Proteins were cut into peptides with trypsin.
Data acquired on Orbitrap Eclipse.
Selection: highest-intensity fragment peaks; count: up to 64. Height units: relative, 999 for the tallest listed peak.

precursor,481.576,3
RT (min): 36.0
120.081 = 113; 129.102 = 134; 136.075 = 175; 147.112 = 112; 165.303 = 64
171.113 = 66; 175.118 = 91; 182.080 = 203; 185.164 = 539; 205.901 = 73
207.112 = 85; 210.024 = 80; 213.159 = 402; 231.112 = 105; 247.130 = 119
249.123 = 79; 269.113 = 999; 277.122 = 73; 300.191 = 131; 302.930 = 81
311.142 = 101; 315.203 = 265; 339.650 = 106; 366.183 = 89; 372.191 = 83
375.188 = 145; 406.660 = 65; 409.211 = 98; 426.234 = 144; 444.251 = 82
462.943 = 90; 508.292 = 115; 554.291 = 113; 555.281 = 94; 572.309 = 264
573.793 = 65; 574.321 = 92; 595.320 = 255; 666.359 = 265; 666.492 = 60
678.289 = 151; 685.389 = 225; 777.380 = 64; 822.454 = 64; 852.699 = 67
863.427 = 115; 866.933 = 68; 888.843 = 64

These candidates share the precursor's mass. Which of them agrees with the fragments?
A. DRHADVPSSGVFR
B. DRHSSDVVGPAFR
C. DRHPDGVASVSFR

C

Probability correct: 0.99
Labelled peaks:
- imm. F, 120.081
- y1, 175.118
- b5 2+, 311.142
- b6 2+, 339.650
- y4, 508.292
- y5, 595.320
- y6, 666.359
- b6, 678.289
- y8, 822.454